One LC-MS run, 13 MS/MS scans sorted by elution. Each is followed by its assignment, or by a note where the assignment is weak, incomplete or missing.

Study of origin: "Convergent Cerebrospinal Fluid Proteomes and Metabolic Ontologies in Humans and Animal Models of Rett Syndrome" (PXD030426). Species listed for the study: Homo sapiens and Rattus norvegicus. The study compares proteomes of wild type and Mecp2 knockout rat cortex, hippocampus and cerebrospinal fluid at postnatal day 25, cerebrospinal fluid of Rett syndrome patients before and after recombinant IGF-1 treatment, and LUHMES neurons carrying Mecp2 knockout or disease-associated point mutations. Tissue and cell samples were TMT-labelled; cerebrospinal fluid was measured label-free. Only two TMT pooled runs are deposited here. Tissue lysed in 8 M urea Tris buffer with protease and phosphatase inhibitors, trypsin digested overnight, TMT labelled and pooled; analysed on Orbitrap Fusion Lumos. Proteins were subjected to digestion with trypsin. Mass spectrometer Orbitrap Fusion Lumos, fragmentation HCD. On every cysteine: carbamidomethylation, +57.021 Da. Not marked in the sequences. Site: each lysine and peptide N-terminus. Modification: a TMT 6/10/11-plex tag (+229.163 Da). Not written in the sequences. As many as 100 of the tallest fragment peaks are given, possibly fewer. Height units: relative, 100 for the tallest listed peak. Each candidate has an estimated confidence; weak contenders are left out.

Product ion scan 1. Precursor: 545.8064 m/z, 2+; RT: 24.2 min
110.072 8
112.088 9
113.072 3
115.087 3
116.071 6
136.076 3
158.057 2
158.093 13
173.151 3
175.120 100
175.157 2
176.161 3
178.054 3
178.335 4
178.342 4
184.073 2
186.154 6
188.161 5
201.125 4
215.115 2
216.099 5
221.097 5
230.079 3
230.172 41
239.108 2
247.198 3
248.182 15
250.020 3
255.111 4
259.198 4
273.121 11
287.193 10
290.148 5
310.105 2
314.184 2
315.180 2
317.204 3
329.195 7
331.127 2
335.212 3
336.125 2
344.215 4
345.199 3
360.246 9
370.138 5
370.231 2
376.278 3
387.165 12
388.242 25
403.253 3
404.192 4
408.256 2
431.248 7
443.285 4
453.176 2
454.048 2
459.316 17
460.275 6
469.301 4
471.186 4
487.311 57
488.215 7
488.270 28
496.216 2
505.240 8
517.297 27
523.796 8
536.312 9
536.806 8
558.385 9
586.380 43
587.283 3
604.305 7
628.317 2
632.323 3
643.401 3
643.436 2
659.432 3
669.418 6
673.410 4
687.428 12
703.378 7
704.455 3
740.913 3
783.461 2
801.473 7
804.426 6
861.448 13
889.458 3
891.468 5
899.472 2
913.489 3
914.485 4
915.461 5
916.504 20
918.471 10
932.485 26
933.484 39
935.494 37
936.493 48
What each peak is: y1 = 175.120, b3 = 487.311, b4 = 586.380, whole tag = 230.172, b2 = 388.242, b7 = 916.504, a3 = 459.316, y1-NH3 = 158.093, b5 = 687.428, y3-NH3 = 387.165, y2-NH3 = 273.121, b1 = 287.193, a2 = 360.246, a4 = 558.385, imm. R-NH3 = 112.088, precursor-H2O^2 = 536.806, y4 = 505.240, y6 = 703.378, b6 = 801.473, y5 = 604.305, y4-NH3 = 488.215, y7 = 804.426, b5-H2O = 669.418, y2 = 290.148, int TN = 216.099, int TV = 201.125, y3 = 404.192, a1 = 259.198, b3-H2O = 469.301, int ND = 230.079, a5 = 659.432, y5-NH3 = 587.283, b2-H2O = 370.231, int TND = 331.127, b6-H2O = 783.461, b7-NH3 = 899.472
Plausible peptides:
  GTVVTNDR (confidence 99%)
Formula: C42[13C]4H80N13[15N]O16
Intensity explained: 52%
Bonds covered: 7 of 7
Observed mass: 1089.598 Da

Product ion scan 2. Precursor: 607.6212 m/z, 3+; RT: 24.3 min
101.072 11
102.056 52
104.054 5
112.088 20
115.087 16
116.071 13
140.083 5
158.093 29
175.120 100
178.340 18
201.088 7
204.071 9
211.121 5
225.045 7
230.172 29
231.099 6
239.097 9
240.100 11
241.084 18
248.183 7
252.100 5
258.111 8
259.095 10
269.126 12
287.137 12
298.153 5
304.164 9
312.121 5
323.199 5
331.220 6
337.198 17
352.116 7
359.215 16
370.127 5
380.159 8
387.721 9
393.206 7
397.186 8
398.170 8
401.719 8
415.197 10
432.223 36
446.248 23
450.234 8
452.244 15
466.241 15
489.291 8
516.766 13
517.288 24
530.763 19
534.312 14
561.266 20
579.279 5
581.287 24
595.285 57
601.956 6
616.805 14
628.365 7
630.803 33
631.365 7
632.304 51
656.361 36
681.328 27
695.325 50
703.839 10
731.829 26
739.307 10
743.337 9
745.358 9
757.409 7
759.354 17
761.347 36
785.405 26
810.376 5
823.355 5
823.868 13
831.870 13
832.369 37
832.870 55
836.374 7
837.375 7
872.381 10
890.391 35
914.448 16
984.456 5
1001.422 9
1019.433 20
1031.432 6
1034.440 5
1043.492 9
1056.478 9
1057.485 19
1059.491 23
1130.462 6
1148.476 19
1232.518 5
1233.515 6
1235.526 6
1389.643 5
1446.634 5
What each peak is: y1 = 175.120, b8^2 = 595.285, imm. E = 102.056, y5 = 632.304, b10^2 = 695.325, b4-NH3 = 656.361, y3 = 432.223, y6 = 761.347, y7 = 890.391, b9^2 = 630.803, whole tag = 230.172, y1-NH3 = 158.093, y12^2 = 731.829, b5-NH3 = 785.405, b3 = 517.288, b2 = 446.248, y8 = 1019.433, imm. R-NH3 = 112.088, y4 = 561.266, b7^2 = 530.763, y9 = 1148.476, int EE-H2O = 241.084, b11^2 = 759.354, b4^2 = 337.198, b1 = 359.215, b6-NH3 = 914.448, b6^2 = 466.241, y2-NH3 = 287.137, imm. Q = 101.072, int EQ-H2O = 240.100, y7-H2O = 872.381, int EE = 259.095, y3-NH3 = 415.197, y6-H2O = 743.337, y2 = 304.164, y8-H2O = 1001.422, b7-NH3 = 1043.492, int EQ = 258.111, a3 = 489.291, b5^2 = 401.719, b5-NH3^2 = 393.206, int EA = 201.088, int EE-CO = 231.099, a1 = 331.220, y9-H2O = 1130.462, b10 = 1389.643
Plausible peptides:
  ESAREEEEAEQER (confidence 99%)
Formula: C69[13C]4H118N21[15N]O32
Intensity explained: 63%
Bonds covered: 12 of 12
Observed mass: 1819.842 Da

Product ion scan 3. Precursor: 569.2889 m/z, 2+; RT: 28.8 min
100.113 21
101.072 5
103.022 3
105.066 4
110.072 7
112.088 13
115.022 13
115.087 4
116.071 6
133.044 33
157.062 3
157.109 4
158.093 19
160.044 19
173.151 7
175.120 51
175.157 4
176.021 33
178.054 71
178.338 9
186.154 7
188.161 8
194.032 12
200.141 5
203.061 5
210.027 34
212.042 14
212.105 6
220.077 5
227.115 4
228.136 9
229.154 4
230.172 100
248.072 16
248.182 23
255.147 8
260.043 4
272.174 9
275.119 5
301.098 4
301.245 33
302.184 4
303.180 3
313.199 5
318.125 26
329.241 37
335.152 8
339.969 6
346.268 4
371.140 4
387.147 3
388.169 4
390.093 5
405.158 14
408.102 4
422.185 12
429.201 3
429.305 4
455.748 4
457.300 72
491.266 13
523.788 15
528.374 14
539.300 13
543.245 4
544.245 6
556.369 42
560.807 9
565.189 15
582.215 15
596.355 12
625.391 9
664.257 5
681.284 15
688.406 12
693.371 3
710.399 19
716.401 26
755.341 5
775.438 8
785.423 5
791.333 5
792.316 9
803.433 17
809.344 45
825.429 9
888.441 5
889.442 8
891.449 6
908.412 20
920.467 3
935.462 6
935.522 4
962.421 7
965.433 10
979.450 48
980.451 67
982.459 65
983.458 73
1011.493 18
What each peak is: whole tag = 230.172, b2 = 457.300, y1 = 175.120, y6 = 809.344, b3 = 556.369, b1 = 329.241, imm. C(cam) = 133.044, a1 = 301.245, y2-NH3 = 318.125, b4 = 716.401, y1-NH3 = 158.093, b5 = 803.433, y5 = 681.284, y4-NH3 = 565.189, y4 = 582.215, a3 = 528.374, y3-NH3 = 405.158, imm. R-NH3 = 112.088, a4 = 688.406, y3 = 422.185, y6-NH3 = 792.316, y2 = 335.152, a5 = 775.438, int CSC-H2O = 390.093, b5-H2O = 785.423, y6-H2O = 791.333, imm. Q = 101.072, y5-NH3 = 664.257, a2 = 429.305, int QVC = 388.169, int CSC = 408.102, y1-H2O = 157.109
Plausible peptides:
  VQVCSCR (confidence 99%)
Formula: C42[13C]4H81N14[15N]O14S2
Intensity explained: 44%
Bonds covered: 6 of 6
Observed mass: 1136.563 Da

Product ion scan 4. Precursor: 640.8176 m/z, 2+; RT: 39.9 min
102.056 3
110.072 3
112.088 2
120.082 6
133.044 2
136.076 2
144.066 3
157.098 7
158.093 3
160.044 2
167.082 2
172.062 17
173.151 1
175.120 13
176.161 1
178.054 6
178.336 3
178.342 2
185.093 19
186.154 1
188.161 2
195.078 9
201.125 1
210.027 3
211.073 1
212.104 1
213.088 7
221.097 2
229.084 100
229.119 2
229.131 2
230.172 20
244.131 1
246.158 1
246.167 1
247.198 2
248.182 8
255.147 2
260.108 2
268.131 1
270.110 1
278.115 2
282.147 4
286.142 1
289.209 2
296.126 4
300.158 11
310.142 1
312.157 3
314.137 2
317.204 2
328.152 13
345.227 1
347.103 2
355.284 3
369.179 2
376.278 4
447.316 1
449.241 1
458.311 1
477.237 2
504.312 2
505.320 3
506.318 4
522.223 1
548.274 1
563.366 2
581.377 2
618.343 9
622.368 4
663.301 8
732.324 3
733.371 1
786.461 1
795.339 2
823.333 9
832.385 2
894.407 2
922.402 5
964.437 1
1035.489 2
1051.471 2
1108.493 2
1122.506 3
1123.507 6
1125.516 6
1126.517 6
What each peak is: whole tag = 230.172, y1 = 175.120, y5 = 618.343, b5 = 823.333, b4 = 663.301, b6 = 922.402, y1-NH3 = 158.093, a6 = 894.407, imm. C(cam) = 133.044, a5 = 795.339, b2 = 477.237, y2-NH3 = 229.131, b7 = 1035.489, imm. R-NH3 = 112.088, b1 = 317.204, a1 = 289.209, b3 = 548.274, y8 = 964.437, y2 = 246.158, y6 = 733.371, y4 = 458.311, a2 = 449.241
Plausible peptides:
  SCADCVLAR (confidence 99%)
Formula: C48[13C]4H90N15[15N]O17S2
Intensity explained: 22%
Bonds covered: 8 of 8
Observed mass: 1279.621 Da

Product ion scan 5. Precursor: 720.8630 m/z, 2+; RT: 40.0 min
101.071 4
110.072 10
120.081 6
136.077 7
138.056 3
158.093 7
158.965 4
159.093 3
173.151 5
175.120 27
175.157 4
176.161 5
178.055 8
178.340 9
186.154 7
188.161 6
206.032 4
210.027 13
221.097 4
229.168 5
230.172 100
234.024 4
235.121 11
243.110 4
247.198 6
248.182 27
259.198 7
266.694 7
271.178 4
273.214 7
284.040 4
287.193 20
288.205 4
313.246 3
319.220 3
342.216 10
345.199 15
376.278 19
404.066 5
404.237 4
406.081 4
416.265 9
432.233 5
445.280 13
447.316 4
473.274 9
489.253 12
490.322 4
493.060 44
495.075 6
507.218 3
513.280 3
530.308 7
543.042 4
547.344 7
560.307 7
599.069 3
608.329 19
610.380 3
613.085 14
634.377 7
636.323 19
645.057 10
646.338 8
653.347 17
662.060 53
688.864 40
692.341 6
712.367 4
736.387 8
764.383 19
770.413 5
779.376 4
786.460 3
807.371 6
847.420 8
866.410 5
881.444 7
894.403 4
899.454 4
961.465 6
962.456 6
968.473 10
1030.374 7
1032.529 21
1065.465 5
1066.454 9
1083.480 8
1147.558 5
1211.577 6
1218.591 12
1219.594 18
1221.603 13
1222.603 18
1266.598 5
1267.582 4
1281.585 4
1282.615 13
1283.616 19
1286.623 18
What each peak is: whole tag = 230.172, precursor-CH4SO^2 = 688.864, y1 = 175.120, y9-CH4SO = 1032.529, a4 = 608.329, b5 = 764.383, b4 = 636.323, b1 = 345.199, b3 = 489.253, y3 = 416.265, b6-CH4SO = 847.420, a5 = 736.387, y4 = 530.308, y1-NH3 = 158.093, imm. F = 120.081, b7-CH4SO = 961.465, b9 = 1266.598, b2 = 432.233, y2-NH3 = 271.178, imm. Q = 101.071, a2 = 404.237, y2 = 288.205, y4-NH3 = 513.280
Plausible peptides:
  DSGFQM[Oxidation]NQLR (confidence 90%)
Formula: C57[13C]4H98N17[15N]O20S
Intensity explained: 34%
Bonds covered: 9 of 9
Observed mass: 1439.711 Da

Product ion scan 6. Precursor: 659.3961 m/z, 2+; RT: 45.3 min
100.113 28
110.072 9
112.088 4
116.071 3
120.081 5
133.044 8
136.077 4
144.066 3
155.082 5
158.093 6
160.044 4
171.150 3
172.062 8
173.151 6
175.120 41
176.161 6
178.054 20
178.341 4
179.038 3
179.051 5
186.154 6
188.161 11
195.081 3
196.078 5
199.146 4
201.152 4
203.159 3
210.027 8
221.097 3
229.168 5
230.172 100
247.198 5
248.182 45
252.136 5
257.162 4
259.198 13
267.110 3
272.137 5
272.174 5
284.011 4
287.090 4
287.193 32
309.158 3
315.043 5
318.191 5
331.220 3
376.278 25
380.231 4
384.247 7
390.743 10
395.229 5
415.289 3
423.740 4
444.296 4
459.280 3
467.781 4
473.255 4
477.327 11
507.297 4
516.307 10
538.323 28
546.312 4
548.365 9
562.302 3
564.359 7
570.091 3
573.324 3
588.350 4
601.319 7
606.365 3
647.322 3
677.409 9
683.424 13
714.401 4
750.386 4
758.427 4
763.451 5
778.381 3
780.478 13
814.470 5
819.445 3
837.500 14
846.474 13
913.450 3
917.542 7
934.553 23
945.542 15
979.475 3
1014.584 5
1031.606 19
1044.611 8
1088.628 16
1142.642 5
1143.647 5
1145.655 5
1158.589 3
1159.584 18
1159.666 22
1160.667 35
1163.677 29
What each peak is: whole tag = 230.172, y1 = 175.120, b1 = 287.193, b4 = 538.323, y10 = 934.553, y11 = 1031.606, b9 = 945.542, y9 = 837.500, b8 = 846.474, y7 = 683.424, y8 = 780.478, a1 = 259.198, y8^2 = 390.743, y11^2 = 516.307, b10 = 1044.611, b2 = 384.247, a9 = 917.542, y1-NH3 = 158.093, y11-NH3 = 1014.584, int PPG = 252.136, y8-NH3 = 763.451, y2-NH3 = 257.162, imm. R-NH3 = 112.088, y10^2 = 467.781, int PPGGVV = 507.297, int GPPG = 309.158
Plausible peptides:
  GPPGPPGGVVVR (confidence 99%)
Formula: C57[13C]4H101N16[15N]O15
Intensity explained: 43%
Bonds covered: 9 of 11
Observed mass: 1316.778 Da

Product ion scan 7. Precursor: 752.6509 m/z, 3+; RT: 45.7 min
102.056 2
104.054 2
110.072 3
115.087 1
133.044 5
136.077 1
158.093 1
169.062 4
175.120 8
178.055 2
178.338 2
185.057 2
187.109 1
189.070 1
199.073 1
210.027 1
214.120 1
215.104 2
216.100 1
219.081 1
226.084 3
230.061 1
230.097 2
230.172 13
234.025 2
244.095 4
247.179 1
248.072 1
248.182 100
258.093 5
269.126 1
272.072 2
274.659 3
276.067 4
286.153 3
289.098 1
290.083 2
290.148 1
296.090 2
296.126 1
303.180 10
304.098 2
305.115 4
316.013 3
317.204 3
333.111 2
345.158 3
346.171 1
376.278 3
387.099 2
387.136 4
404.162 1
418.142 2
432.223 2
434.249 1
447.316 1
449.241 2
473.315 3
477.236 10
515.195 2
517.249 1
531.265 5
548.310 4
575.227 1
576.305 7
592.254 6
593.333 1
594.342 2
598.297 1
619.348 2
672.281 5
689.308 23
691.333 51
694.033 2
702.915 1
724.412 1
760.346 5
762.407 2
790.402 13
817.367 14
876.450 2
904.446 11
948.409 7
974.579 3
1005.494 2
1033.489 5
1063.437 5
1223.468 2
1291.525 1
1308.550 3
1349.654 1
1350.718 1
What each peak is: b4 = 691.333, y5 = 689.308, y7 = 817.367, whole tag = 230.172, b5 = 790.402, b6 = 904.446, y2 = 303.180, b2 = 477.236, y1 = 175.120, b3 = 576.305, y8 = 948.409, y4 = 592.254, int PC = 258.093, y6 = 760.346, b7 = 1033.489, y5-NH3 = 672.281, imm. C(cam) = 133.044, y9 = 1063.437, int NE = 244.095, a3 = 548.310, int PCE = 387.136, int CD = 276.067, b9 = 1308.550, y5^2 = 345.158, int NE-H2O = 226.084, b1 = 317.204, y2-NH3 = 286.153, int PC-CO = 230.097, y10 = 1223.468, a2 = 449.241, imm. E = 102.056, y3 = 432.223, int PCEQ = 515.195, a5 = 762.407, int EC = 290.083, int EC-H2O = 272.072, int DMG = 304.098, a6 = 876.450, a7 = 1005.494, imm. M = 104.054, int CEQ = 418.142, int VD = 215.104, y1-NH3 = 158.093, int NE-CO = 216.100, int VD-CO = 187.109, y4-NH3 = 575.227, b9-NH3 = 1291.525, int MG = 189.070, int CD-CO = 248.072, int VN = 214.120
Plausible peptides:
  SCVDVNECDMGAPCEQR (confidence 99%)
Formula: C84[13C]4H143N26[15N]O34S4
Intensity explained: 61%
Bonds covered: 16 of 16
Observed mass: 2254.931 Da

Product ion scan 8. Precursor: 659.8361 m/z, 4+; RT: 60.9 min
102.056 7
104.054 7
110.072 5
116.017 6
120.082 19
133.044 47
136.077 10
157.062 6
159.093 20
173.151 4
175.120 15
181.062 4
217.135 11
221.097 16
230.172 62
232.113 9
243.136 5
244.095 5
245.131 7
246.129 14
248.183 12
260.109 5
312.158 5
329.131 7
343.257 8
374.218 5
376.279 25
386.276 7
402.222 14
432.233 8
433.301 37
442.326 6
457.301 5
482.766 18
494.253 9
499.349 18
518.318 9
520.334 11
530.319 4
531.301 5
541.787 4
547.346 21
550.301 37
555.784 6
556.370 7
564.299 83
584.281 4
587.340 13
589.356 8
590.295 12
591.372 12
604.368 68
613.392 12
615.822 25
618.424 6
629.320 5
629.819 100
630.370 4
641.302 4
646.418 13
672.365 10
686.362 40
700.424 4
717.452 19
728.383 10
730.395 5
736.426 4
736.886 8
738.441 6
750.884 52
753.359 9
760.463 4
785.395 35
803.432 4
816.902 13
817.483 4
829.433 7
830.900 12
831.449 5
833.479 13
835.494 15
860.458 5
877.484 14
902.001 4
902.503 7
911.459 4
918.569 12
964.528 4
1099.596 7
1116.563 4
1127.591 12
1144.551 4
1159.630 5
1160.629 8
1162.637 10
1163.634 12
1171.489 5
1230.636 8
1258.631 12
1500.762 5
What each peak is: b9^2 = 629.819, b8^2 = 564.299, y4 = 604.368, whole tag = 230.172, b11^2 = 750.884, imm. C(cam) = 133.044, b10^2 = 686.362, y2 = 433.301, y1 = 376.279, y3 = 547.346, y5 = 717.452, b7^2 = 482.766, y6 = 877.484, y4-NH3 = 587.340, b8 = 1127.591, b12^2 = 830.900, b9 = 1258.631, imm. Y = 136.077, int CV-CO = 232.113, a9 = 1230.636, imm. E = 102.056, b1 = 386.276, imm. M = 104.054, a8 = 1099.596, b8-NH3^2 = 555.784, int CV = 260.109, imm. H = 110.072, int LE = 243.136, y6-NH3 = 860.458, b11 = 1500.762, b7 = 964.528, y3-NH3 = 530.319, y5-NH3 = 700.424
Plausible peptides:
  RPHETGGYMLECVCLGNGK (confidence 99%)
Formula: C106[13C]8H184N30[15N]2O33S3
Intensity explained: 54%
Bonds covered: 13 of 18
Observed mass: 2635.315 Da

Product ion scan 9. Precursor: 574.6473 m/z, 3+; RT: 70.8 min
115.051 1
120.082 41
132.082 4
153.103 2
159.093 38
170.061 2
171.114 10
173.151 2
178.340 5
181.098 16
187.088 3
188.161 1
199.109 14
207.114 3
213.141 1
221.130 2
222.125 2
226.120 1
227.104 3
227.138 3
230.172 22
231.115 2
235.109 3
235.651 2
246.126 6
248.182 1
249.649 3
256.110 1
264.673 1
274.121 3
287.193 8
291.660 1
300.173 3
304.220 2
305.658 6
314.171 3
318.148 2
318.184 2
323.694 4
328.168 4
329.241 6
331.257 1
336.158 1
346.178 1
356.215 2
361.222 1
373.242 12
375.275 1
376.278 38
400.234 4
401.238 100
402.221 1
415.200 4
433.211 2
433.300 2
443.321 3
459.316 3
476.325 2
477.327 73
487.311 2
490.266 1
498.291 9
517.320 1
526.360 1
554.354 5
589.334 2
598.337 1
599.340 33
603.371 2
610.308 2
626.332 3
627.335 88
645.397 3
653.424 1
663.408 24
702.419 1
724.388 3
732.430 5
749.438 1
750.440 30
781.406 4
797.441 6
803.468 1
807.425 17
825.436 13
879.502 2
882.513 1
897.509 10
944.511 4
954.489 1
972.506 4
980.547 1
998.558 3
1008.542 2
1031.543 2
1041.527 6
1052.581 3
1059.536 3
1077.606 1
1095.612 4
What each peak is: b2 = 401.238, b4 = 627.335, y2 = 477.327, imm. F = 120.082, imm. W = 159.093, y1 = 376.278, a4 = 599.340, y4 = 750.440, y3 = 663.408, whole tag = 230.172, b6-H2O = 807.425, int PT-H2O = 181.098, int PT = 199.109, b6 = 825.436, a2 = 373.242, int PT-CO = 171.114, y5 = 897.509, b3 = 498.291, b1 = 287.193, b8-H2O = 1041.527, a6 = 797.441, int SW-CO = 246.126, y4-H2O = 732.430, y3-NH3^2 = 323.694, y7 = 1095.612, a7 = 944.511, int PTF-H2O = 328.168, b7 = 972.506, int SW = 274.121, y2-H2O = 459.316, int PE = 227.104, y6 = 998.558, b8 = 1059.536, b5 = 724.388, int FS-CO = 207.114, y3-H2O = 645.397, int FS = 235.109, int PTFS = 433.211, y5-H2O = 879.502, b4-NH3 = 610.308, int TFS-H2O = 318.148, a8 = 1031.543, b7-H2O = 954.489, y7-H2O = 1077.606, int PTF = 346.178, y6-H2O = 980.547, int TFS = 336.158, int SW-H2O = 256.110
Plausible peptides:
  GNPEPTFSWTK (confidence 99%)
Formula: C74[13C]8H122N16[15N]2O22
Intensity explained: 85%
Bonds covered: 10 of 10
Observed mass: 1720.920 Da

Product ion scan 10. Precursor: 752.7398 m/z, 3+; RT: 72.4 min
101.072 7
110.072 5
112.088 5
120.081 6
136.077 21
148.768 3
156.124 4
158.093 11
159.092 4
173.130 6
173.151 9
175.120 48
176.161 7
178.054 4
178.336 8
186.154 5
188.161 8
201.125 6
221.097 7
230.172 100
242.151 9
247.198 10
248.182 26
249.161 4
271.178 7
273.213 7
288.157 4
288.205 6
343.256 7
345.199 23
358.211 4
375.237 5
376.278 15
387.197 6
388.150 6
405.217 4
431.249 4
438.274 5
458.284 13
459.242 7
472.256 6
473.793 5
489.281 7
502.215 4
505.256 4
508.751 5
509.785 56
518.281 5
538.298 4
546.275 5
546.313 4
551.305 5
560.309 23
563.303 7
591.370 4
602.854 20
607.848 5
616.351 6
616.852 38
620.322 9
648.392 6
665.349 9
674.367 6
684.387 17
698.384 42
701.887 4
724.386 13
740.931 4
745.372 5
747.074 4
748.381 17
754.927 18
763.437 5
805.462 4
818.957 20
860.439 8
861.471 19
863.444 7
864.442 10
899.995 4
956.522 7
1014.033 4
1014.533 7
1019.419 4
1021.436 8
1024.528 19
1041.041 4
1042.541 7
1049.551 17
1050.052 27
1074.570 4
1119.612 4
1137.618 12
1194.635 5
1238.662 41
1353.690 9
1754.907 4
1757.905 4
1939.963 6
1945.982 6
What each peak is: whole tag = 230.172, y1 = 175.120, y10 = 1238.662, y9-H2O^2 = 560.309, b1 = 345.199, imm. Y = 136.077, y7 = 861.471, y8 = 1024.528, y6 = 748.381, y9 = 1137.618, y1-NH3 = 158.093, y5 = 620.322, y2-NH3 = 271.178, y4 = 489.281, b2 = 459.242, imm. Q = 101.072, y2 = 288.205, y4-NH3 = 472.256, a3 = 518.281, y3 = 375.237, b3 = 546.275, imm. R-NH3 = 112.088, b7-NH3^2 = 607.848, b6-NH3^2 = 551.305, y3-NH3 = 358.211, int YLQ = 405.217, a2 = 431.249, y9-H2O = 1119.612
Plausible peptides:
  DNSKNTLYLQMNSLR as its M+1 isotope (confidence 80%)
  DNSKNTLYLEMNSLR (confidence 10%)
Observed mass: 2255.198 Da (M+1 peak)

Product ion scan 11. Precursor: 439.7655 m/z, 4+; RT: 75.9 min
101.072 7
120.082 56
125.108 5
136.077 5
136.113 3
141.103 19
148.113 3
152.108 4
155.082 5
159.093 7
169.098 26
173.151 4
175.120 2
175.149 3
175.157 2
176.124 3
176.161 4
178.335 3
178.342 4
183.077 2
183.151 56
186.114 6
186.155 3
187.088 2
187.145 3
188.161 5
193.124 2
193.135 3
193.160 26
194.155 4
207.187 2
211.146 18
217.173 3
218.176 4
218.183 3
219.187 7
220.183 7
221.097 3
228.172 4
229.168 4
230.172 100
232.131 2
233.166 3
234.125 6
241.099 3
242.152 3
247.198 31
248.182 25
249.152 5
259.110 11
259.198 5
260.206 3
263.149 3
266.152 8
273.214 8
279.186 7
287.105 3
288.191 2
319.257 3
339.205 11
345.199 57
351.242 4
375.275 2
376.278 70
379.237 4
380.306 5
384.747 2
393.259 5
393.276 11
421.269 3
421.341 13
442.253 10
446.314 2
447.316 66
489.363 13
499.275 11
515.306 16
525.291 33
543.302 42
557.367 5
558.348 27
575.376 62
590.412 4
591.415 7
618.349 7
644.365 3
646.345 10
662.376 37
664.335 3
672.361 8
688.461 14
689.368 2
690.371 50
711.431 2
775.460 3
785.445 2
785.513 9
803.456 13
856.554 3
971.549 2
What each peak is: whole tag = 230.172, y1 = 376.278, y2 = 447.316, y3 = 575.376, b1 = 345.199, int IP-CO = 183.151, imm. F = 120.082, b4 = 690.371, b3 = 543.302, a4 = 662.376, b3-H2O = 525.291, y3-NH3 = 558.348, int PA = 169.098, int PA-CO = 141.103, int IP = 211.146, a3 = 515.306, y4 = 688.461, b5 = 803.456, int PIQ = 339.205, b2 = 442.253, y5 = 785.513, b4-H2O = 672.361, int PAP = 266.152, imm. Q = 101.072, y5^2 = 393.259, y3-H2O = 557.367, int IPAP = 379.237, int IQ = 242.152, a5 = 775.460, y6 = 856.554, b5-H2O = 785.445, y5-NH3^2 = 384.747, b7 = 971.549, y3^2 = 288.191
Plausible peptides:
  DPTFIPAPIQAK (confidence 99%)
Formula: C77[13C]8H136N16[15N]2O21
Intensity explained: 69%
Bonds covered: 11 of 11
Observed mass: 1755.033 Da

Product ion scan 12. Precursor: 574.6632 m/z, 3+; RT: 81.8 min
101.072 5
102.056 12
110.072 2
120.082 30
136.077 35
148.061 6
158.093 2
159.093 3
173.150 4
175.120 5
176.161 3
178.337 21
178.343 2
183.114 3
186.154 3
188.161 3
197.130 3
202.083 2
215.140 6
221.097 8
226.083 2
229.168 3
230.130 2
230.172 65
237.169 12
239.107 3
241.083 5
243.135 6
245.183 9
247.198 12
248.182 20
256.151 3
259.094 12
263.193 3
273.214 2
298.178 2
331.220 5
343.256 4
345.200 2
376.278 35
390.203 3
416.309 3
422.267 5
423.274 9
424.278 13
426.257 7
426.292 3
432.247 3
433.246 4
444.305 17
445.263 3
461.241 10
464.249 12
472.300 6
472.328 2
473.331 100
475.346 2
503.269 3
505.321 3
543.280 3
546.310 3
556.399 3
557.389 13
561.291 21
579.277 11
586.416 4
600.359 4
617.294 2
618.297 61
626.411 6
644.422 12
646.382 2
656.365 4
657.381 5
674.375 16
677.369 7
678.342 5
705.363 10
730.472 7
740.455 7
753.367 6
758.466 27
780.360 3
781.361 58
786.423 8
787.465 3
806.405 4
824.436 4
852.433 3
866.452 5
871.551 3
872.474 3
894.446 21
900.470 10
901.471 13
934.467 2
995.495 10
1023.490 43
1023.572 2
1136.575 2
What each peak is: y2 = 473.331, whole tag = 230.172, b4 = 618.297, b5 = 781.361, b7 = 1023.490, y1 = 376.278, imm. Y = 136.077, b6 = 894.446, y2^2 = 237.169, imm. E = 102.056, a7 = 995.495, a5 = 753.367, a6 = 866.452, y3 = 586.416, b3 = 503.269, b1 = 345.200, b8 = 1136.575
Plausible peptides:
  DGTDYIEIIPK (confidence 99%)
Formula: C73[13C]8H130N14[15N]2O24
Intensity explained: 47%
Bonds covered: 9 of 10
Observed mass: 1720.968 Da

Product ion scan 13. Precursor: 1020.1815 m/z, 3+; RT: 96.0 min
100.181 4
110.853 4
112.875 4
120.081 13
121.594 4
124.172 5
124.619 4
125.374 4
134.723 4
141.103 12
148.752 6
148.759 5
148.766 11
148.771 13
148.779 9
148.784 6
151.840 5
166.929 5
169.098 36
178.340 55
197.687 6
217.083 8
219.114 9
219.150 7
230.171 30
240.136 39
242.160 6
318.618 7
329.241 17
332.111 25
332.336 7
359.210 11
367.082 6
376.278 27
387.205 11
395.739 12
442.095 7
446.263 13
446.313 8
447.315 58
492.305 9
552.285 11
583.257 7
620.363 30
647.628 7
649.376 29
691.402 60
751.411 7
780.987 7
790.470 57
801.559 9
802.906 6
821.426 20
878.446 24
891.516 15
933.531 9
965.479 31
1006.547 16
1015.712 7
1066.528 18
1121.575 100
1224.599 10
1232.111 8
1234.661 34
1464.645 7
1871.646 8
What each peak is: b8 = 1121.575, b4 = 691.402, y2 = 447.315, b5 = 790.470, int PAA = 240.136, int PA = 169.098, b9 = 1234.661, y8 = 965.479, b3 = 620.363, whole tag = 230.171, y4 = 649.376, y1 = 376.278, int TDD = 332.111, y7 = 878.446, y6 = 821.426, y9 = 1066.528, b1 = 329.241, b7 = 1006.547, b6 = 891.516, imm. F = 120.081, int PA-CO = 141.103, int PAAF = 387.205, y11 = 1224.599, b2 = 492.305, int AF = 219.114, int TD = 217.083
Plausible peptides:
  VYQAVTDDLPAAFVDGTTSGGDSDAK (confidence 99%)
Formula: C127[13C]8H210N30[15N]2O48
Intensity explained: 69%
Bonds covered: 17 of 25
Observed mass: 3057.523 Da